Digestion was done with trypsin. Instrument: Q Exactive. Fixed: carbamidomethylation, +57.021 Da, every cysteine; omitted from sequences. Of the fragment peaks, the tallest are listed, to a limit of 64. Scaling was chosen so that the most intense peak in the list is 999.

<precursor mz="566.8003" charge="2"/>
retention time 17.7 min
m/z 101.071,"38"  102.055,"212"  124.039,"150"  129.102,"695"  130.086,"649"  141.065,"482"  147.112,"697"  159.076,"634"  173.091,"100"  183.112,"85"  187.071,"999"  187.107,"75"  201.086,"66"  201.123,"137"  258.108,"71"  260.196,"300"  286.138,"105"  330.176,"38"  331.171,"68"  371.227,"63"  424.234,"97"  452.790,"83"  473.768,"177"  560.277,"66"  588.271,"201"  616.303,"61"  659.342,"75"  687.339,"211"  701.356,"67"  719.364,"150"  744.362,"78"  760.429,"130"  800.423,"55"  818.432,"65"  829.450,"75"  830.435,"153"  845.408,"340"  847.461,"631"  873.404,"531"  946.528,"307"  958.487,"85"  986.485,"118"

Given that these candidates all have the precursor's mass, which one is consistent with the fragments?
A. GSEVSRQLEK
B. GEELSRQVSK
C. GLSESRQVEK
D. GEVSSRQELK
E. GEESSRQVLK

D
Ion matches (b and y): 5 for A, 5 for B, 2 for C, 13 for D and 7 for E.

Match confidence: 99%
Labelled peaks:
- y1+, 147.112
- y2+, 260.196
- y6+, 760.429
- y7+, 847.461
- y7++, 424.234
- y8+, 946.528
- y8++, 473.768
- b2+, 187.071
- b3+, 286.138
- b6+, 616.303
- b7+, 744.362
- b8+, 873.404
- b9+, 986.485
- y1-H2O+, 129.102
- y1-NH3+, 130.086
- y3-H2O+, 371.227
- y7-H2O+, 829.450
- y7-NH3+, 830.435
- a2+, 159.076
- a8+, 845.408
- a9+, 958.487
- internal VS, 187.107
- internal QE, 258.108
- internal SSR, 331.171
- Q immonium, 101.071
- E immonium, 102.055